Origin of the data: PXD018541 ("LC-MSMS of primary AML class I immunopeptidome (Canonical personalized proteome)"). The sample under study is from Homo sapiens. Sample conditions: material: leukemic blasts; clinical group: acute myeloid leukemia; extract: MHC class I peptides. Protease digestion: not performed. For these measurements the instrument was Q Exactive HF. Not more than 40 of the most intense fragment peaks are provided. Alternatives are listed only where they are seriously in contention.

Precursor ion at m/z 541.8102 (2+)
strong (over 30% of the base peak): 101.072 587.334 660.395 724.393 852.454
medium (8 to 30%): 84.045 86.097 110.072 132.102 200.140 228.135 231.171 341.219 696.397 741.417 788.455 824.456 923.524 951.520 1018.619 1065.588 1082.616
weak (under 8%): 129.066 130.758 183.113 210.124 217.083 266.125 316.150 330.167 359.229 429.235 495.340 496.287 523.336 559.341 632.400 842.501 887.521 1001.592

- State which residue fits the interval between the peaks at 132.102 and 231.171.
  The residue mass of valine (V) is 99.068, which matches the gap of 99.069.

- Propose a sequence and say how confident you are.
  M[Oxidation]RLGLHQVL [99%]

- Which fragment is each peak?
  132.102 → y1 +L
231.171 → y2 +V
359.229 → y3 +Q
496.287 → y4 +H
587.334 → b5
724.393 → b6 +H
852.454 → b7 +Q
951.520 → b8 +V
341.219 → y3-18
523.336 → b5-64
660.395 → b6-64
788.455 → b7-64
887.521 → b8-64
559.341 → a5
696.397 → a6
824.456 → a7
923.524 → a8
1082.616 → prec
200.140 → internal QV-28
228.135 → internal QV
266.125 → internal HQ
84.045 → Imm-Q-17
86.097 → Imm-L/I
101.072 → Imm-Q
110.072 → Imm-H

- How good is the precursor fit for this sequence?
  Compared with the calculated m/z (541.8106), the error amounts to -0.7 ppm.

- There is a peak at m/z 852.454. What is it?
  The peak at m/z 852.454 is b7: the first 7 residues (MRLGLHQ), charge 1+.

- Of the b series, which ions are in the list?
  b5, b6, b7 and b8.

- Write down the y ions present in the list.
  y1, y2, y3 and y4.